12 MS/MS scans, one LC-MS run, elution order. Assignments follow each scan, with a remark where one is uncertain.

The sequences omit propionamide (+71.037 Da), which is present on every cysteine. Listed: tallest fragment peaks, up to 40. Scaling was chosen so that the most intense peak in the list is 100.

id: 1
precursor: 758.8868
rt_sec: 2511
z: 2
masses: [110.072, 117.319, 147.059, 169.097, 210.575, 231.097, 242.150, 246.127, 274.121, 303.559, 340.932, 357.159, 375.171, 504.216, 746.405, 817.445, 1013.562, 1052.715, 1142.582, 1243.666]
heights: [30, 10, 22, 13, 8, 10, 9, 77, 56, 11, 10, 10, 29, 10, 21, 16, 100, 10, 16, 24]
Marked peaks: a1 = 147.059, int TE = 231.097, int AGI = 242.150, a2 = 246.127, b2 = 274.121, b3-H2O = 357.159, b3 = 375.171, b4 = 504.216, y8 = 746.405, y9 = 817.445, y11 = 1013.562, y13 = 1243.666
Proposed peptides:
1) CVTEPVAGSDVAGIK (highly likely, 90%)
Calculated monoisotopic mass: 1515.7603 Da
Mass error: -0.8 ppm
Bond coverage: 5 of 14
Termini: one end was not made by the enzyme

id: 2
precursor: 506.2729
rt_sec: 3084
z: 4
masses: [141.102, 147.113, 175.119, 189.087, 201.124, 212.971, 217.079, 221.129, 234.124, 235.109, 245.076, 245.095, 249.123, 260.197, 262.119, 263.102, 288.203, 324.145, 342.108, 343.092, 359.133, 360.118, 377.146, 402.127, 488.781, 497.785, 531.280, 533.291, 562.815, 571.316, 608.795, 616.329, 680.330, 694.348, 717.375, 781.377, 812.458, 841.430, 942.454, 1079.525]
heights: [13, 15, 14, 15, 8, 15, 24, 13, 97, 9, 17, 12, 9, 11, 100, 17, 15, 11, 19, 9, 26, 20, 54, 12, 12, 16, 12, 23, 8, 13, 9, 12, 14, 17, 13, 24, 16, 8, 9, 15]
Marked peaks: y1 = 147.113, y2 = 260.197, b9-H2O++ = 488.781, b9++ = 497.785, y5 = 533.291, b10-NH3++ = 562.815, b10++ = 571.316, y6-CH4SO = 616.329, y6 = 680.330, y7-CH4SO = 717.375, y7 = 781.377
Proposed peptides:
1) IKNVHSTLTFVTM(+15.99)SGELK selected as M+1 (highly likely, 90%)
Calculated monoisotopic mass: 2020.0663 Da
Bond coverage: 7 of 17

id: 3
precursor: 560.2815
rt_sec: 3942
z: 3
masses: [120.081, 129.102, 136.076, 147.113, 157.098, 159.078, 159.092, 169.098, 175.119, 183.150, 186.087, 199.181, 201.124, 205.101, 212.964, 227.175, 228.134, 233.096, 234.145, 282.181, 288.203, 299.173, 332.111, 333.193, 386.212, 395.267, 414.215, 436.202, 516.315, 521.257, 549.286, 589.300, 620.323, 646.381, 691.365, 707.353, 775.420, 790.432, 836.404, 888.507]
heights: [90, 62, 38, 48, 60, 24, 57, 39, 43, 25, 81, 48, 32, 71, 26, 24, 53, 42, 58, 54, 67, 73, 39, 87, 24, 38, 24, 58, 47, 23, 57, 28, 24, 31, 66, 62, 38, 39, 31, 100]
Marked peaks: y1-H2O = 129.102, y1 = 147.113, b2 = 186.087, y2 = 234.145, b3 = 299.173, int SED = 332.111, y4 = 436.202, y5 = 549.286, y6 = 620.323, y7 = 707.353, y8 = 836.404
Proposed peptides:
1) ANLISEDVESAISDSK selected as M+1 (almost certain, 99%)
Calculated monoisotopic mass: 1676.8105 Da
Bond coverage: 9 of 15

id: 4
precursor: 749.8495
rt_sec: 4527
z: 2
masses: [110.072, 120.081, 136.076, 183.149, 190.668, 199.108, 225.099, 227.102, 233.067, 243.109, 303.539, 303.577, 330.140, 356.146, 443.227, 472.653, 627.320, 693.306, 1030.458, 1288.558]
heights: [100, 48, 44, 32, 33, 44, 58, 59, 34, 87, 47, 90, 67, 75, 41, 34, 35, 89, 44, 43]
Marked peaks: Imm-H = 110.072, a2 = 183.149, int PE-CO = 199.108, y2-H2O = 225.099, int PE = 227.102, y2 = 243.109, y3 = 330.140, int PEE = 356.146, y4 = 443.227, y11++ = 693.306, y8 = 1030.458, y10 = 1288.558
Proposed peptides:
1) LPEEWSQWLSHS (almost certain, 99%)
Calculated monoisotopic mass: 1497.6888 Da
Mass error: -2.9 ppm
Bond coverage: 6 of 11
Termini: one end was not made by the enzyme

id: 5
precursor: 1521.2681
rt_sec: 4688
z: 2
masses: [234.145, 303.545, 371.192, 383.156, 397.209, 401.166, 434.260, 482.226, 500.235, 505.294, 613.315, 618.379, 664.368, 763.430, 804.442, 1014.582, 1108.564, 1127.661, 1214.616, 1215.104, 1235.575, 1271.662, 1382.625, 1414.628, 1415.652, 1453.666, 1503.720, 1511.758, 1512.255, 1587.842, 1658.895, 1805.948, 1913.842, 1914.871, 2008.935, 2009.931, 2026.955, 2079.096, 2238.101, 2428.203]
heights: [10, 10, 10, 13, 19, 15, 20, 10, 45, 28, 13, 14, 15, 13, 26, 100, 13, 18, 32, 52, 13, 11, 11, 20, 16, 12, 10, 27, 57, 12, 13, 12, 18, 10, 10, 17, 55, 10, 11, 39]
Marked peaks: y2 = 234.145, int AEAV = 371.192, b4-H2O = 383.156, int PIGE = 397.209, b4 = 401.166, y4 = 434.260, b5-H2O = 482.226, b5 = 500.235, y5 = 505.294, b6 = 613.315, y6 = 618.379, y8 = 804.442, y10 = 1014.582, y21++ = 1108.564, y11 = 1127.661, y23++ = 1214.616, b11 = 1235.575, b12 = 1382.625, b13 = 1453.666, prec-H2O++ = 1511.758, prec-NH3++ = 1512.255, y16 = 1587.842, y17 = 1658.895, y18 = 1805.948, b18 = 1913.842, b19-H2O = 2008.935, b19-NH3 = 2009.931, b19 = 2026.955, y20 = 2079.096, y23 = 2428.203
Proposed peptides:
1) EAEAVIPDHCVFASNTSALPIGEIATVSK selected as M+1 (almost certain, 99%)
Calculated monoisotopic mass: 3039.5223 Da
Bond coverage: 15 of 28

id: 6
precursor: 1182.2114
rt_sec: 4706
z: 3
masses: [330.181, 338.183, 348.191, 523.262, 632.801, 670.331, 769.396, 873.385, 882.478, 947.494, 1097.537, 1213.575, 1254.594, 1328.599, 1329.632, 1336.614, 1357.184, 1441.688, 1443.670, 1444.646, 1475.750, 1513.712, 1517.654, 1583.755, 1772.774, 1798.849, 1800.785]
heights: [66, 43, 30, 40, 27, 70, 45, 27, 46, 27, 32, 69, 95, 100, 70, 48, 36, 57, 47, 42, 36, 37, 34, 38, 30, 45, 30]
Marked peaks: b3-H2O = 330.181, y2 = 338.183, b3 = 348.191, y4 = 523.262, y5 = 670.331, y6 = 769.396, b7 = 873.385, y7 = 882.478, y10 = 1213.575, y24++ = 1254.594, y11 = 1328.599, y12 = 1441.688, y27++ = 1443.670, y14 = 1583.755, y17 = 1798.849
Proposed peptides:
1) ISFYM(+15.99)TNYGEEGTHVGSAAALDDTDLVFGQYR selected as M+1 (highly likely, 90%)
Calculated monoisotopic mass: 3542.5936 Da
Bond coverage: 14 of 31

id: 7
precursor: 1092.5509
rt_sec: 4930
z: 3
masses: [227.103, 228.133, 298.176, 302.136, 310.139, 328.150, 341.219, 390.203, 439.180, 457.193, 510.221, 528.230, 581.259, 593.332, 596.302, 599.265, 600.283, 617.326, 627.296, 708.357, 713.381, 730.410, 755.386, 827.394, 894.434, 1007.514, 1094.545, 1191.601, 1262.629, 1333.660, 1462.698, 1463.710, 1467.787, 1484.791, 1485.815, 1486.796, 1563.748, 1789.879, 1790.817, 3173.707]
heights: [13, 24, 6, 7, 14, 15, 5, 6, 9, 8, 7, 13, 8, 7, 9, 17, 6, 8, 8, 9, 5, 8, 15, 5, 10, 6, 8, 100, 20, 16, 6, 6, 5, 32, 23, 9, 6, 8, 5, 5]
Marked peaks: int PE = 227.103, b2 = 228.133, int PVT = 298.176, int PET-H2O = 310.139, int PET = 328.150, b3 = 341.219, int IFE = 390.203, int PETE = 457.193, int PETEA = 528.230, y5 = 593.332, y10++ = 596.302, int PETEAA = 599.265, b5 = 617.326, int PVTEEA = 627.296, y6 = 708.357, b6-NH3 = 713.381, b6 = 730.410, y7 = 894.434, y8 = 1007.514, y9 = 1094.545, y10 = 1191.601, y11 = 1262.629, y12 = 1333.660, y13 = 1462.698, y13 iso1 = 1463.710, b13-NH3 = 1467.787, b13 = 1484.791, y14 = 1563.748, y16 = 1789.879
Proposed peptides:
1) LNIFELKPVTEEAPETEAAPSLWDVEFAK selected as M+2 (almost certain, 99%)
Calculated monoisotopic mass: 3272.6493 Da
Bond coverage: 15 of 28

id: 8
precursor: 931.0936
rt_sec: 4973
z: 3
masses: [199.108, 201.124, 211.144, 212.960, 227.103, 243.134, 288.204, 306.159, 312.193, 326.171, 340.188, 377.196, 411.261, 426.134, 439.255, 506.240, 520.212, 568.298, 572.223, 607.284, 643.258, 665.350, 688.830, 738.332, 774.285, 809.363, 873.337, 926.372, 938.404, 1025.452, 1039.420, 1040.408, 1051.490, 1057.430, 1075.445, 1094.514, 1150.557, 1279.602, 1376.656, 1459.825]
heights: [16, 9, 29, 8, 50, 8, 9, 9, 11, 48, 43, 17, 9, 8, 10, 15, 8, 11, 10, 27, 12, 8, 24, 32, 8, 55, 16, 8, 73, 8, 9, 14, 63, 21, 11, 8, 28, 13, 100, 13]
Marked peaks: int TP = 199.108, int PL = 211.144, int EP = 227.103, int LE = 243.134, y2 = 306.159, int TPL = 312.193, int PEV = 326.171, int PLE = 340.188, y3 = 377.196, int YM(+15.99)D = 426.134, int PEVI = 439.255, y4 = 506.240, int PEVIE = 568.298, y5 = 607.284, int PLEPEV = 665.350, y12++ = 688.830, y6 = 738.332, y7 = 809.363, b7 = 873.337, y8 = 938.404, y9 = 1051.490, b9-H2O = 1057.430, b9 = 1075.445, y10 = 1150.557, y11 = 1279.602, y12 = 1376.656
Proposed peptides:
1) VYM(+15.99)DYNATTPLEPEVIEAMTEAMR selected as M+1 (almost certain, 99%)
Calculated monoisotopic mass: 2789.2598 Da
Bond coverage: 13 of 23

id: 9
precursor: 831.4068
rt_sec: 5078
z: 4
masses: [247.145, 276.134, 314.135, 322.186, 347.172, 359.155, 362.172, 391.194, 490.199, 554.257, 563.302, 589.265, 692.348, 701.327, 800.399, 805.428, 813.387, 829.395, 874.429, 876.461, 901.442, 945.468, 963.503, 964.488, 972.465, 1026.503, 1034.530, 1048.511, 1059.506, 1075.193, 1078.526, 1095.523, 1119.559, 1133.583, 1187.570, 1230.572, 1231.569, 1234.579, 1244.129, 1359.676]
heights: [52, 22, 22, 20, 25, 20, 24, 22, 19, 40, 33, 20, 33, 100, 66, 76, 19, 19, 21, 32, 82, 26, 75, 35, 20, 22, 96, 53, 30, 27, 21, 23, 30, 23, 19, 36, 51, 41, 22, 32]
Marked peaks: b2 = 247.145, int DSGV = 359.155, b3 = 362.172, y5 = 563.302, y6 = 692.348, y7 = 805.428, y8 = 876.461, y9 = 963.503, y10 = 1034.530, b29+++ = 1059.506, y29+++ = 1075.193, b19++ = 1095.523, y11 = 1133.583, y24++ = 1359.676
Proposed peptides:
1) VFDSGVMVIELQ(+0.98)SHKEEEMVASALETVSEK (less likely, 20%)
2) VFDSGVMVIELQSHKEEEMVASALETVSEK selected as M+1 (less likely, 20%)
3) anything else (about even, 60%)

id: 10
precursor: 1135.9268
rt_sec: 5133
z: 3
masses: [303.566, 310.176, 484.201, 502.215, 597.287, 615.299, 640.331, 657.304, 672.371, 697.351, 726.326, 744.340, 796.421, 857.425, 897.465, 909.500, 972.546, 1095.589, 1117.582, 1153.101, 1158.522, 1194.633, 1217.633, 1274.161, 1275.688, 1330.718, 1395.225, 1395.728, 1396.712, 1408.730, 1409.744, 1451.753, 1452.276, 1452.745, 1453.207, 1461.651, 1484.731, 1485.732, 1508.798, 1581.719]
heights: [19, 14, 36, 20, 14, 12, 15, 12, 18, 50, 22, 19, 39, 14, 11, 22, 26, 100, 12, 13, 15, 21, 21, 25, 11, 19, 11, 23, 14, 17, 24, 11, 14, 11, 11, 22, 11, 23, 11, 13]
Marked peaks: y2 = 310.176, b5-H2O = 484.201, b5 = 502.215, b6-H2O = 597.287, b6 = 615.299, y6 = 640.331, y7 = 697.351, b7-H2O = 726.326, b7 = 744.340, y8 = 796.421, b8 = 857.425, y9 = 909.500, y10 = 1095.589, y21++ = 1153.101, y11 = 1194.633, y22++ = 1217.633, y23++ = 1274.161, y12-H2O = 1275.688, y24++ = 1330.718, y25++ = 1395.225, y25++ iso1 = 1395.728, y13 = 1408.730, y13 iso1 = 1409.744, y26++ = 1451.753
Proposed peptides:
1) SLDDALELIEDPELTNKVDVVWIVGGSSVYK selected as M+2 (highly likely, 90%)
Calculated monoisotopic mass: 3402.7446 Da
Bond coverage: 14 of 30

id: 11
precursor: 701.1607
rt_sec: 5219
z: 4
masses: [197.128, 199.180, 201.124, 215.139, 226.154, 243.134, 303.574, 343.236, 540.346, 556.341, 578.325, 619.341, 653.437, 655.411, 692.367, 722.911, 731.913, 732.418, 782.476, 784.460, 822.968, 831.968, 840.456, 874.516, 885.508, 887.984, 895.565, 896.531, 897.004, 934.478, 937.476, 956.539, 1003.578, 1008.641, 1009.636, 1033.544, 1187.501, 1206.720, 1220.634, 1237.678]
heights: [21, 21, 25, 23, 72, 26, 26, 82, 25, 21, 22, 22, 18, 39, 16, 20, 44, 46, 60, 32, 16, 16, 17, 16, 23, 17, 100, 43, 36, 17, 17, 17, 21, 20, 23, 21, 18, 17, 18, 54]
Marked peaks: int VP = 197.128, int SI = 201.124, int LE-CO = 215.139, int PK = 226.154, int LE = 243.134, y3 = 343.236, b5 = 540.346, y5 = 556.341, int PKPSPA = 578.325, y12++ = 619.341, b6 = 653.437, y6 = 655.411, y14-H2O++ = 722.911, y14++ = 731.913, y14++ iso1 = 732.418, b7 = 782.476, y7 = 784.460, y16-H2O++ = 822.968, y16++ = 831.968, y8 = 885.508, y17-NH3++ = 887.984, b8 = 895.565, y9 = 956.539, b9 = 1008.641, b9 iso1 = 1009.636, b11-H2O = 1206.720, y12-NH3 = 1220.634, y12 = 1237.678
Proposed peptides:
1) KLQGILELIESIPKPSPATEVNVPVK selected as M+2 (almost certain, 99%)
Calculated monoisotopic mass: 2798.6157 Da
Bond coverage: 14 of 25

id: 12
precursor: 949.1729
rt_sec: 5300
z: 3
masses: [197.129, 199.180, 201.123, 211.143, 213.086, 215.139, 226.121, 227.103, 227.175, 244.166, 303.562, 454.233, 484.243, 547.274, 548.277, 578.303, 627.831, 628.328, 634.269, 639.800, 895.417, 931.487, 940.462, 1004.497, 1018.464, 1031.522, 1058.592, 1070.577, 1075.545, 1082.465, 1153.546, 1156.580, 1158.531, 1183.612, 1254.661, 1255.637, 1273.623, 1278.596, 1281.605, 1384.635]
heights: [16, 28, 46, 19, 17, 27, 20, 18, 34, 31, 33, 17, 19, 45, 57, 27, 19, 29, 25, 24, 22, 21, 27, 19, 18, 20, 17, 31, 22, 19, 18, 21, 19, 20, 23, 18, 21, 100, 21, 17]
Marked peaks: y11++ = 639.800, y9 = 1082.465, b10 = 1254.661, y11 = 1278.596
Proposed peptides:
1) WPLWLSPFQVVVIPVGTEQEEYAR selected as M+2 (about even, 45%)
2) WPLWLSPFQ(+0.98)VVVIPVGTEQEEYAR selected as M+1 (less likely, 10%)
3) PQDLEFTRLPNGLVIASLENHAPASR (less likely, 5%)
4) anything else (about even, 40%)

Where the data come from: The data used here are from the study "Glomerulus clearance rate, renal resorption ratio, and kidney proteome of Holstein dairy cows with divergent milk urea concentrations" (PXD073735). Biological source: Bos taurus. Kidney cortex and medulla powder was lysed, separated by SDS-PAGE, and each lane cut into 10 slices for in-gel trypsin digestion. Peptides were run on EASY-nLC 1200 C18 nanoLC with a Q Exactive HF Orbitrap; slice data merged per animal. Conditions of this sample: strain: German Holstein; material: kidney cortex and medulla; medium: total mixed ration, 15% crude protein. Digestion of the proteins employed trypsin. MS used: Q Exactive HF.